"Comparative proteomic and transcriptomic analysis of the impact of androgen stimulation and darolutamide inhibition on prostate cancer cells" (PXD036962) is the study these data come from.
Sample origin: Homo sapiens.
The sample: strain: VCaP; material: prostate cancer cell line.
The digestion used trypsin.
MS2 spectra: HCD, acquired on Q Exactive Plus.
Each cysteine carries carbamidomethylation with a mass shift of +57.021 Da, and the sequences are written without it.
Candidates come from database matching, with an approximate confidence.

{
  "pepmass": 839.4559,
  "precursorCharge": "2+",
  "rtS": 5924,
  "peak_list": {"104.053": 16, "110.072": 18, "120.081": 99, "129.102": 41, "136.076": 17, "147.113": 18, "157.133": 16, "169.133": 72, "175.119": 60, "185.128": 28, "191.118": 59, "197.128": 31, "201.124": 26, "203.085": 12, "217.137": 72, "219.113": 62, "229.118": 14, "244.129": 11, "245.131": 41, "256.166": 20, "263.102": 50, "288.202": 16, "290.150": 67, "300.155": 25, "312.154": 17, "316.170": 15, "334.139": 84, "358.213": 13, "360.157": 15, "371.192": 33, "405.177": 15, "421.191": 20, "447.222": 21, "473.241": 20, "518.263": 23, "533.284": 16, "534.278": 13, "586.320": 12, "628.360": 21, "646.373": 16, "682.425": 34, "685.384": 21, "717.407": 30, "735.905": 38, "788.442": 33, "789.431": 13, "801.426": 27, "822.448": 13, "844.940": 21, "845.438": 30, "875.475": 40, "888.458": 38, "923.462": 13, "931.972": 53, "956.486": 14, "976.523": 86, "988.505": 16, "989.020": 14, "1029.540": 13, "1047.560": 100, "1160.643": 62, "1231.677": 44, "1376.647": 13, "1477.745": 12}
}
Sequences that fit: {"FDALALATSAALMNIR": 0.99}
Modifications: none; Share of listed intensity explained: 52%; Backbone bonds with an ion: 13 of 15; Protein match: Bifunctional UDP-N-acetylglucosamine 2-epimerase/N-acetylmannosamine kinase (GNE, Q9Y223); Position in protein: 114-129; Taxon: Homo sapiens; Precursor neutral mass: 1676.897 Da; Stretches of unproven order: F1-D2, M13-N14
Assigned peaks: 104.05 -> Imm-M; 120.08 -> Imm-F; 157.13 -> int. AL-CO; 175.12 -> y1; 185.13 -> int. AL; 217.14 -> int. LM-CO; 245.13 -> int. LM; 256.17 -> int. ALA; 263.10 -> b2; 288.20 -> y2; 300.16 -> int. DAL; 316.17 -> int. ALM; 334.14 -> b3; 371.19 -> int. DALA; 447.22 -> b4; 518.26 -> b5; 533.28 -> y4; 646.37 -> y5; 717.41 -> y6; 788.44 -> y7; 875.48 -> y8; 976.52 -> y9; 1029.54 -> y10-H2O; 1047.56 -> y10; 1160.64 -> y11; 1231.68 -> y12